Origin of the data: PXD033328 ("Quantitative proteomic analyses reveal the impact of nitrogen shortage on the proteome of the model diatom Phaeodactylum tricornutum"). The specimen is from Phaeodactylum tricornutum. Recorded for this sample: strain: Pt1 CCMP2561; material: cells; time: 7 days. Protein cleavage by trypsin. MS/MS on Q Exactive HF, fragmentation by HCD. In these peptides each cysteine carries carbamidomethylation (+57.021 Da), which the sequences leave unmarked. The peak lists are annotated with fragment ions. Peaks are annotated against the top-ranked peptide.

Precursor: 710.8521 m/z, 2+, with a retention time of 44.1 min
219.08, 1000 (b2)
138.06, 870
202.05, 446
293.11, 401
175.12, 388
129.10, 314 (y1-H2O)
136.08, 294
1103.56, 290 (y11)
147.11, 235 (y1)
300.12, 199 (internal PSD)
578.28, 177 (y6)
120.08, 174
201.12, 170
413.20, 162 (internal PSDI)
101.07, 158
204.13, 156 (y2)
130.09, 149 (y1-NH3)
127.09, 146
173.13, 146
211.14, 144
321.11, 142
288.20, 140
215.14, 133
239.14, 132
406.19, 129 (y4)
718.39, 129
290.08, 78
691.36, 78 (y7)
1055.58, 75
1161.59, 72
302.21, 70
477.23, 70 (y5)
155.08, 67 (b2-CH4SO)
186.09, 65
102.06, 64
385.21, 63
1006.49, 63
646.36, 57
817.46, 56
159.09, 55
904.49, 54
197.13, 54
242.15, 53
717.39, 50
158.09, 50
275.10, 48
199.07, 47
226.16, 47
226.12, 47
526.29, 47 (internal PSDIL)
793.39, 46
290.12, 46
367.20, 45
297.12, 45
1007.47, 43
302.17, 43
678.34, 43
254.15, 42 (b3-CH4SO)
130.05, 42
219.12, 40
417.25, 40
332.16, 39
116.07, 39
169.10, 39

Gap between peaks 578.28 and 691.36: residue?
For a gap of 113.08, the match is leucine or isoleucine (L/I), with residue mass 113.08.

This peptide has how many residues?
It contains 14 residues.

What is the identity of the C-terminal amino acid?
Residue: lysine (K).

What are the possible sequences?
1) AM[+15.9949]VPSDILTASN[+0.9840]GK [98%]

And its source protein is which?
Cytosol aminopeptidase domain-containing protein (PTTT1_LOCUS52134, A0A8J9XCY1), residues 271 to 284.

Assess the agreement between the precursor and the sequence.
We calculate m/z 710.8530, so the error is -1.3 ppm.

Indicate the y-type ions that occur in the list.
y1, y2, y4, y5, y6, y7 and y11.